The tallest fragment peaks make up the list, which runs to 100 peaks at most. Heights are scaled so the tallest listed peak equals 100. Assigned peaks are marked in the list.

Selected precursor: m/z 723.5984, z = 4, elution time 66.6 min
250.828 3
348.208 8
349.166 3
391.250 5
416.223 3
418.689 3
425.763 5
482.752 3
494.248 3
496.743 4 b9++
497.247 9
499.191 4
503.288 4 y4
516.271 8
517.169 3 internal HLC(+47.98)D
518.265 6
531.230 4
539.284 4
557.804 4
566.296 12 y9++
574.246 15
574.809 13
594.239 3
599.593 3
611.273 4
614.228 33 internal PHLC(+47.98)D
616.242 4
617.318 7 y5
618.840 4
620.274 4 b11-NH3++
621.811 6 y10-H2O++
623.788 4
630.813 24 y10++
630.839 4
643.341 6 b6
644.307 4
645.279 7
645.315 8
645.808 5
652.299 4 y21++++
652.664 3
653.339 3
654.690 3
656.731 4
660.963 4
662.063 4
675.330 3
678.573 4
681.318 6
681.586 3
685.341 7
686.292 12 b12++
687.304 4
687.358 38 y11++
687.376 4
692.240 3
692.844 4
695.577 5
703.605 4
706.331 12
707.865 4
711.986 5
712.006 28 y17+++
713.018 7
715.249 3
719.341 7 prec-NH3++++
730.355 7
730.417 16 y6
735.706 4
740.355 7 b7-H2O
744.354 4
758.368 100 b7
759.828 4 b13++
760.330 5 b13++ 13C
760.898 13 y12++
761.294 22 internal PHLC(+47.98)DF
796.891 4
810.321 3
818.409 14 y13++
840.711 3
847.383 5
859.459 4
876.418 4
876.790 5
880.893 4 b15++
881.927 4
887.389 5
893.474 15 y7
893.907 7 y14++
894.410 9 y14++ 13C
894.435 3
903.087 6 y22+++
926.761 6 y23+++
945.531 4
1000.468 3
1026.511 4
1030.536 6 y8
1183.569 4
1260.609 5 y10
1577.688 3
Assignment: LATDKNDPHLC(+47.98)DFIETHYLNEQVK
Conf.: 90%
Lower-ranked matches: none in contention
Modifications: trioxidation on C11; Molecular formula: C125H191N33O44S; Calculated mass: 2890.3443 Da; Share of listed intensity explained: 57%; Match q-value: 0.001; Protein's organism: Homo sapiens; Observed mass: 2890.364 Da; Order not shown by the fragments: D4-N6, P8-H9, E21-K24

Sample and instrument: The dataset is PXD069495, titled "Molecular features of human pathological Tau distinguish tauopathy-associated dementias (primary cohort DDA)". The sample analysed here came from Homo sapiens. Sample details: material: cerebral cortex; clinical group: chronic traumatic encephalopathy; extract: sarkosyl-insoluble fraction. Protease: trypsin. Acquisition instrument: timsTOF Pro.